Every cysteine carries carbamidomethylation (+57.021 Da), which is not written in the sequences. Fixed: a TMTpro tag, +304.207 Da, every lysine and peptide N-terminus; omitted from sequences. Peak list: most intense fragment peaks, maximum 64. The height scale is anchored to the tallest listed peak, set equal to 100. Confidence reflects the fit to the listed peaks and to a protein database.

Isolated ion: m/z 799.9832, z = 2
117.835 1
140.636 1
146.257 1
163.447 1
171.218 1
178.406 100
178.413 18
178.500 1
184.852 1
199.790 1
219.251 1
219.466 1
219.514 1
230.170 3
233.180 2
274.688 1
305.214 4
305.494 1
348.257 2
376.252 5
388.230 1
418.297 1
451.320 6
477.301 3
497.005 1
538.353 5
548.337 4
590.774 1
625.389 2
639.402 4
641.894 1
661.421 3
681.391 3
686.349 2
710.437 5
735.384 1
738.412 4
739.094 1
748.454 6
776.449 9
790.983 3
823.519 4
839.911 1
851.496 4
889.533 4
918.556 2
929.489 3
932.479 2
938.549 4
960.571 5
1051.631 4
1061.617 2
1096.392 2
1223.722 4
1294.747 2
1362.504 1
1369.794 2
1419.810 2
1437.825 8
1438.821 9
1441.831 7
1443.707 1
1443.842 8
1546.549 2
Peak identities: y1 +K 451.320, y2 +S 538.353, y3 +T 639.402, y4 +A 710.437, y5 +I 823.519, y6 +D 938.549, y7 +I 1051.631, y9 +TA 1223.722, b1 +A 376.252, b2 +T 477.301, b3 +A 548.337, b4 +I 661.421, b5 +D 776.449, b6 +I 889.533, b7 +A 960.571, b8 +T 1061.617, a1 348.257, a5 748.454, precursor-H2O++ 790.983, tag ion 305.214
Best candidate: ATAIDIATSK, 0.99
Modified residues: only the fixed ones
Molecular formula: C58[13C]14H125N13[15N]4O22
Theoretical neutral mass: 1597.9536 Da
Share of listed intensity explained: 29%
Protein match: Heat shock 70 kDa protein 12A (HSPA12A, O43301)
Location: 655-664
Species: Homo sapiens
Neutral mass: 1597.952 Da
Order not fixed by the main ion series: none

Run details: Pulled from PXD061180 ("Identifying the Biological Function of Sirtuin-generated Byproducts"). Source species: Homo sapiens. The sample: strain: HCT116; material: cell lysate; extract: soluble fraction after 48-58 °C heat gradient; multiplexed treatments: water control, O-acetyl-ADP-ribose, ADP-ribose, nicotinamide, NAD, AMP (1 mM each). The protease here was trypsin. Instrument and fragmentation method: Orbitrap Fusion Lumos, HCD.